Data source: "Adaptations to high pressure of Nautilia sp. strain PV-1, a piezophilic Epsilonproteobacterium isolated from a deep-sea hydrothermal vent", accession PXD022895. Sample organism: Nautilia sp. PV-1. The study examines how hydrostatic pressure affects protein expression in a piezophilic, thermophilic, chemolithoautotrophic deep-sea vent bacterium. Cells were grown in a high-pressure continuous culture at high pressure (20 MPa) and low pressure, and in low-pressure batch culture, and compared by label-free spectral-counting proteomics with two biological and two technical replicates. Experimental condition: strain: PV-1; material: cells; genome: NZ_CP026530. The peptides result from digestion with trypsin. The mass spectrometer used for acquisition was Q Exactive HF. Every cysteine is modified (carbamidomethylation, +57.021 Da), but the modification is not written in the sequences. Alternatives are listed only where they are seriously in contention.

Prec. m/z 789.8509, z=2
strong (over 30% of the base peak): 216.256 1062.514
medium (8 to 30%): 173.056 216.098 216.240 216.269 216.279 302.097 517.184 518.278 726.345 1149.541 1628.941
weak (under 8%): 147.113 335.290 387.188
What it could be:
- DGEQSPGASMTIEEK, probability 0.90
PTMs: none
Calculated monoisotopic mass: 1577.6879 Da
Precursor error: -0.4 ppm
Matched intensity: 58%
Backbone bonds with an ion: 6 of 14
Protein match: 2-isopropylmalate synthase (leuA, B9L7G8)
Location: 13-27
Observed mass: 1577.687 Da
Peak assignments:
  147.11 y1
  518.28 y4
  1062.51 y10
  1149.54 y11
  173.06 b2
  302.10 b3
  517.18 b5
  387.19 y3-H2O
  216.10 internal QS